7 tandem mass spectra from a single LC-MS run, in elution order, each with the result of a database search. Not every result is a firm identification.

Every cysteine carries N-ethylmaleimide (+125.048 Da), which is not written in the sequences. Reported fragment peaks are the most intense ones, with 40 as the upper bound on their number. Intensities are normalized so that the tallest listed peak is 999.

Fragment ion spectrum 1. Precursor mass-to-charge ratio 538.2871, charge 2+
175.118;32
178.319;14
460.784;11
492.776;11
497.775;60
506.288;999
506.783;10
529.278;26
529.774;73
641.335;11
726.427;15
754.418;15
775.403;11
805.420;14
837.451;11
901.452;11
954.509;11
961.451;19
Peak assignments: 175.118 [y(1) +R]; 805.420 [y(6)]; 641.335 [b(5)]; 754.418 [b(6) +I]; 901.452 [b(7) +M[+15.9949]]; 837.451 [b(7)-CH4SO]; 726.427 [a(6)]; 506.288 [prec-CH4SO++]; 529.278 [prec-H2O++]; 529.774 [prec-NH3++]
Candidates:
- NRELQIM[+15.9949]R | 0.90
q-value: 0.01 | Precursor neutral mass: 1074.560 Da

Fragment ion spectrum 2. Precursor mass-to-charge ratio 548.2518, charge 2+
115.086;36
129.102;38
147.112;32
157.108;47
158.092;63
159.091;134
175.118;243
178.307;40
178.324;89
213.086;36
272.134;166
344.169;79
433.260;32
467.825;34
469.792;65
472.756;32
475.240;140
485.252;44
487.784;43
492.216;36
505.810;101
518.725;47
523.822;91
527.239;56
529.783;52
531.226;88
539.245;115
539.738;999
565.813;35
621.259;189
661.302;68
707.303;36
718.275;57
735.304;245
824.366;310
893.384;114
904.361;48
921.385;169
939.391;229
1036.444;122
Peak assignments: 175.118 [y(1) +R]; 475.240 [y(3) +NW]; 661.302 [y(5) +GE]; 824.366 [y(6) +Y]; 939.391 [y(7) +D]; 272.134 [b(2) +RD]; 492.216 [b(4) +YG]; 621.259 [b(5) +E]; 735.304 [b(6) +N]; 921.385 [b(7) +W]; 157.108 [y(1)-H2O]; 158.092 [y(1)-NH3]; 344.169 [y(2)-NH3]; 718.275 [b(6)-NH3]; 904.361 [b(7)-NH3]; 707.303 [a(6)]; 893.384 [a(7)]; 539.245 [prec-H2O++]; 539.738 [prec-NH3++]; 159.091 [imm W]
Candidates:
- RDYGENWR | 0.99
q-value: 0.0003 | Precursor neutral mass: 1094.489 Da

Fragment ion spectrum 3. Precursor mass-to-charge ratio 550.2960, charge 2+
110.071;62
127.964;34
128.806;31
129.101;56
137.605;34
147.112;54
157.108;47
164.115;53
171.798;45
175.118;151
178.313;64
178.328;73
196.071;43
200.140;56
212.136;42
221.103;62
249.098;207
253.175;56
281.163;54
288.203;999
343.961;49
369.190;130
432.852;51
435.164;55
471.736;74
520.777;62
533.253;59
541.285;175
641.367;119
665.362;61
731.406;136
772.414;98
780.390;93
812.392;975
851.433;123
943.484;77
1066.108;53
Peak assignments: 175.118 [y(1) +R]; 288.203 [y(2) +L]; 731.406 [y(7)]; 943.484 [y(9) +PD]; 369.190 [b(3) +RPD]; 812.392 [b(8)]; 157.108 [y(1)-H2O]; 541.285 [prec-H2O++]
Candidates:
- RPDAAVSDLR | 0.90
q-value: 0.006 | Precursor neutral mass: 1098.577 Da

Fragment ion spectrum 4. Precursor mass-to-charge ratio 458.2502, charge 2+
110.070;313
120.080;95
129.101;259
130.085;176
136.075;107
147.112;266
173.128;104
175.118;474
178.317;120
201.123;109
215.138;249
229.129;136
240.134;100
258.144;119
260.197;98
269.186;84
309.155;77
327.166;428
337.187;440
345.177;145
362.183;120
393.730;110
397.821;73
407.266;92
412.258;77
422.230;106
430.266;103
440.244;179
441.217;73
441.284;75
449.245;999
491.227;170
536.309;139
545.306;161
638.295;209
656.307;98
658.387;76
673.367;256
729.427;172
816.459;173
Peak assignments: 147.112 [y(1) +K]; 260.197 [y(2) +L]; 407.266 [y(3) +F]; 536.309 [y(4) +E]; 673.367 [y(5) +H]; 337.187 [y(5)++]; 393.730 [y(6)++ +L]; 656.307 [b(5)]; 129.101 [y(1)-H2O]; 130.085 [y(1)-NH3]; 362.183 [b(3)-H2O]; 491.227 [b(4)-H2O]; 638.295 [b(5)-H2O]; 215.138 [a(2)]; 449.245 [prec-H2O++]; 110.070 [imm H]; 120.080 [imm F]
Candidates:
- ELHEFLK | 0.99
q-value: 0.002 | Precursor neutral mass: 914.486 Da

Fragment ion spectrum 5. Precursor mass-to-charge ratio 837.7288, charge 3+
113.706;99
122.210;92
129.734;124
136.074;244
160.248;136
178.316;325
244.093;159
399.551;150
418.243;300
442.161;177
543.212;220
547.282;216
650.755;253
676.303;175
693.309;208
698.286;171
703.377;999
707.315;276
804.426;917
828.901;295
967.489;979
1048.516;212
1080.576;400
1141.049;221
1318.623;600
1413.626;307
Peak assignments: 418.243 [y(4)]; 547.282 [y(5) +E]; 703.377 [y(7) +GV]; 804.426 [y(8) +T]; 967.489 [y(9) +Y]; 1080.576 [y(10) +L]; 1141.049 [y(21)++]; 442.161 [b(4)-H2O]; 543.212 [b(5)-H2O]; 707.315 [b(13)-H2O++]; 136.074 [imm Y]
Candidates:
- ETNDTQFSHNGSLLYTGVEGSVR | 0.90
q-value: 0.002 | Precursor neutral mass: 2510.165 Da

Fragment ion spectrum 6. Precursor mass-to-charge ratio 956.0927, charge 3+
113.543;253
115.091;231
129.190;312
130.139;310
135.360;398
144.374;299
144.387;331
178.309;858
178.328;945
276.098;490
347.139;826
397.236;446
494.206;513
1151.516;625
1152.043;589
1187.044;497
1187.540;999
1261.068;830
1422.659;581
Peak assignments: 1422.659 [y(12)]; 1151.516 [y(21)++]; 1187.044 [y(22)++ +A]; 276.098 [b(2) +M[+15.9949]Q]; 347.139 [b(3) +A]; 494.206 [b(4) +F]; 1187.540 [y(22)++ isotope]
Candidates:
- M[+15.9949]QAFATSTYGADALATDGLETMHYER | 0.60
Precursor neutral mass: 2865.256 Da

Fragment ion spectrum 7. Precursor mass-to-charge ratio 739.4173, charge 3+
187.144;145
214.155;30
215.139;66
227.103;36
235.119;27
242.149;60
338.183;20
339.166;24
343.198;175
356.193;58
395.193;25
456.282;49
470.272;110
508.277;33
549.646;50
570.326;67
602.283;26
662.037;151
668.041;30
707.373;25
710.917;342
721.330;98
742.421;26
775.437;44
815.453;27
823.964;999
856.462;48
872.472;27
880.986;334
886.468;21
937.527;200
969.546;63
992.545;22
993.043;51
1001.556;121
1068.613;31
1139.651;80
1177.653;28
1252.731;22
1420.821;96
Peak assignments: 470.272 [y(4)]; 742.421 [y(7) +GSK]; 856.462 [y(8) +N]; 969.546 [y(9) +L]; 1068.613 [y(10) +V]; 1139.651 [y(11) +A]; 1252.731 [y(12) +I]; 1420.821 [y(14) +PA]; 710.917 [y(14)++]; 775.437 [y(15)++ +E]; 823.964 [y(16)++ +P]; 880.986 [y(17)++ +N]; 937.527 [y(18)++ +L]; 1001.556 [y(19)++ +Q]; 668.041 [y(19)+++]; 215.139 [b(2) +TI]; 343.198 [b(3) +Q]; 456.282 [b(4) +L]; 570.326 [b(5) +N]; 356.193 [y(3)-NH3]; 815.453 [y(16)-NH3++]; 872.472 [y(17)-NH3++]; 992.545 [y(19)-H2O++]; 993.043 [y(19)-NH3++]; 187.144 [a(2)]; 214.155 [IQ-CO internal]; 227.103 [PE internal]; 242.149 [IQ internal]; 395.193 [PEPA internal]; 508.277 [PEPAI internal]
Candidates:
- TIQLNPEPAIAVLNGSKPPTR | 0.99
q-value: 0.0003 | Precursor neutral mass: 2215.230 Da

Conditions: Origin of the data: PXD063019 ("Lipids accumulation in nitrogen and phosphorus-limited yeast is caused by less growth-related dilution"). Organisms in this study: Yarrowia lipolytica and Rhodotorula toruloides. Experimental condition: strain: IFO0880; material: cells; method: label-free data-dependent acquisition, Orbitrap Fusion Lumos. Proteins were digested with trypsin. Dissociation method: HCD.